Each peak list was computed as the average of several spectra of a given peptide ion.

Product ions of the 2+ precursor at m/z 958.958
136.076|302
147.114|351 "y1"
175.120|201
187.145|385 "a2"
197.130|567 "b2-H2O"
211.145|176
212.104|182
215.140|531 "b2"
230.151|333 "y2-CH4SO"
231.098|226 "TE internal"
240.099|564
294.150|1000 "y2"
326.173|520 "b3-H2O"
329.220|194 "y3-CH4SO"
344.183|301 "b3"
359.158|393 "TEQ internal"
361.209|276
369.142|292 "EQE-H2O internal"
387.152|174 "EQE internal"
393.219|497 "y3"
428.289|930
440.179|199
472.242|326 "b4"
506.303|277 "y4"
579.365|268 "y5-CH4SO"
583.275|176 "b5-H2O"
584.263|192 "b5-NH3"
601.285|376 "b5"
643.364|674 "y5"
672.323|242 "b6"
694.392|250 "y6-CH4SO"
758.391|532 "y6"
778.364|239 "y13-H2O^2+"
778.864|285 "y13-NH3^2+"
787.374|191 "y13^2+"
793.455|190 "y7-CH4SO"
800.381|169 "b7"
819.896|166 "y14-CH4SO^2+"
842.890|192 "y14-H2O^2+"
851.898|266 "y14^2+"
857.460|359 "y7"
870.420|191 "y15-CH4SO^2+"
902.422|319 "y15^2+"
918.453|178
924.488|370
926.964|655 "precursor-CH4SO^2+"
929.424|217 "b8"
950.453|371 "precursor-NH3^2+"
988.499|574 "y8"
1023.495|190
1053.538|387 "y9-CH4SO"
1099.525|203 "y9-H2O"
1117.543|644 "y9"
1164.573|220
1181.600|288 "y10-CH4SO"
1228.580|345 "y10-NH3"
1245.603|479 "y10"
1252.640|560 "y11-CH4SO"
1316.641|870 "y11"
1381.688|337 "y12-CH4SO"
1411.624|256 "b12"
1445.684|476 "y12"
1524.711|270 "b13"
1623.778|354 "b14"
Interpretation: ITEQEAQEMVDHLVM(ox)K
Estimated probability: 0.99
Chemical formula: C80H133N21O29S2
Share of listed intensity explained: 83%
Bonds covered: 15 of 15
From protein: Formate acetyltransferase 1 (pflB, P09373)
Location: 297-312
Organism: Escherichia coli

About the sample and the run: The analysed material came from Escherichia coli. Fragmentation = HCD.